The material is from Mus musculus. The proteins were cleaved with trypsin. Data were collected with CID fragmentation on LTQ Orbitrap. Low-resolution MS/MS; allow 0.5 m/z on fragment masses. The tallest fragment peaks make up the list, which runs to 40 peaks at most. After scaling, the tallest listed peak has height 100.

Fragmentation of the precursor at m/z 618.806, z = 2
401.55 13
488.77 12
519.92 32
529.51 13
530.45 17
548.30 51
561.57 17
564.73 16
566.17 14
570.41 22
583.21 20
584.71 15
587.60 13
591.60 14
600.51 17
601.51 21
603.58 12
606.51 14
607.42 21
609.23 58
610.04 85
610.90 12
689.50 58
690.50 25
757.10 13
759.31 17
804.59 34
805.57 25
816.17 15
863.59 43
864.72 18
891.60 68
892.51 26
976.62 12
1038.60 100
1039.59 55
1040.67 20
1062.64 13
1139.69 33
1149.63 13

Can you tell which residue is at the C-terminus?
Residue: arginine (R).

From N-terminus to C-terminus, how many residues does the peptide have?
The peptide has 10 residues.

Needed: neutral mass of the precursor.
Neutral mass: 1235.597 Da; formula: (m/z − 1.00728) × 2.

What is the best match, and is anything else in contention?
PTFSDC[+57.0215]QLLR
Confidence: 0.99
Also possible: none

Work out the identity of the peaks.
mz,ion
519.92,y8^2
529.51,y4
548.30,b5
561.57,y9-H2O^2
570.41,y9^2
610.04,prec-H2O^2
689.50,y5
690.50,y5 isotope
804.59,y6
891.60,y7
892.51,y7 isotope
1038.60,y8
1039.59,y8 isotope
1062.64,b9
1139.69,y9

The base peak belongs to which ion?
That peak, m/z 1038.60, is y8: the last 8 residues (FSDCQLLR), charge 1+.